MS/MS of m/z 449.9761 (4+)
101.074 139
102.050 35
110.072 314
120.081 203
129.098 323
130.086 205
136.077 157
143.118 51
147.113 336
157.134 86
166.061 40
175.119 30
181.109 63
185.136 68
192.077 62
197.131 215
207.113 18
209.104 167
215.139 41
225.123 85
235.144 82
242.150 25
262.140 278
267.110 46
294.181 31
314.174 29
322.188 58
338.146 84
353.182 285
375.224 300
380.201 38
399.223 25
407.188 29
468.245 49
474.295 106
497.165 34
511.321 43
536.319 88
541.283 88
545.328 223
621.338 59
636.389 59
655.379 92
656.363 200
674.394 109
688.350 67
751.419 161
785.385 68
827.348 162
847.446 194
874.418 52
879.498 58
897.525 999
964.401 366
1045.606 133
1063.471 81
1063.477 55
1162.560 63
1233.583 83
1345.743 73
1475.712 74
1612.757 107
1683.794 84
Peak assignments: 147.113 [y1 +K]; 294.181 [y2 +F]; 468.245 [y4 +SS]; 827.348 [y7 +EDD]; 964.401 [y8 +H]; 1063.471 [y9 +V]; 1162.560 [y10 +V]; 1233.583 [y11 +A]; 1475.712 [y13 +EI]; 1612.757 [y14 +H]; 1683.794 [y15 +A]; 322.188 [b3 +IAH]; 130.086 [y1-NH3]; 541.283 [b10-H2O^2]; 157.134 [a2]; 314.174 [int(EIA)]; 338.146 [int(AHE)]; 497.165 [int(HEDD)]; 110.072 [imm(H)]; 120.081 [imm(F)]
Hits:
1. IAHEIAVVHEDDSSFK [very high, 99%]
PTMs: none | Molecular formula: C79H121N21O27 | Calculated mass: 1795.8741 Da | Matched intensity: 32% | Cleavages seen: 11 of 15 | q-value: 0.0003 | Order taken from the database: E4-I5, E10-D12

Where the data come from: Proteins were proteolysed with trypsin.